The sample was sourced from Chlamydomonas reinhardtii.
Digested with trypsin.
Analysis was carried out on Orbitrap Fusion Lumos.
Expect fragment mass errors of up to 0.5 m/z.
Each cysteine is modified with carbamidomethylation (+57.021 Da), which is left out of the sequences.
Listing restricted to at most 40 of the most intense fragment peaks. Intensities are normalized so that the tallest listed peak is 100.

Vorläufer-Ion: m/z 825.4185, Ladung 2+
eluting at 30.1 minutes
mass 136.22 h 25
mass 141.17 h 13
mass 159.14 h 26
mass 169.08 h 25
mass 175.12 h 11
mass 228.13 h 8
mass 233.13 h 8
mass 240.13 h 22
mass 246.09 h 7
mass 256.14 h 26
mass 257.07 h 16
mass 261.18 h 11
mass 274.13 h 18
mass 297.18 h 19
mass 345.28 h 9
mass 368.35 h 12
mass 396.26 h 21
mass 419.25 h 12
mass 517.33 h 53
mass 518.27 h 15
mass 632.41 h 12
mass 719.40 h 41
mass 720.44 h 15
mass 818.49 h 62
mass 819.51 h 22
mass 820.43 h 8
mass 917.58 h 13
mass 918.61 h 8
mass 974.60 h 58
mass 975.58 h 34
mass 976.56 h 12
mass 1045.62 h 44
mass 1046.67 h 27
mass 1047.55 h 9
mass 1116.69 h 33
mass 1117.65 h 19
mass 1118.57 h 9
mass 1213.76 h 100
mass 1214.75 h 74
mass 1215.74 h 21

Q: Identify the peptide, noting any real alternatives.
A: WSYPAAGVVSDATLGR, confident, 99%

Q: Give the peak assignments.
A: 136.22 is Y immonium, 175.12 is y1, 246.09 is a2, 256.14 is b2-18, 274.13 is b2, 345.28 is y3, 419.25 is b3-18, 517.33 is y5, 518.27 is y5 13C, 632.41 is y6, 719.40 is y7, 720.44 is y7 13C, 818.49 is y8, 819.51 is y8 13C, 917.58 is y9, 918.61 is y9 13C, 974.60 is y10, 975.58 is y10 13C, 1045.62 is y11, 1046.67 is y11 13C, 1116.69 is y12, 1117.65 is y12 13C, 1213.76 is y13, 1214.75 is y13 13C

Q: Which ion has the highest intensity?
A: The ion y13 accounts for m/z 1213.76: the last 13 residues (PAAGVVSDATLGR), charge 1+.

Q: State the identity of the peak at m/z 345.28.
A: The peak at m/z 345.28 belongs to y3, i.e. the last 3 residues (LGR), charge 1+.

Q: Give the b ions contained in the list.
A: b2.

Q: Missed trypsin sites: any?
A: There are none.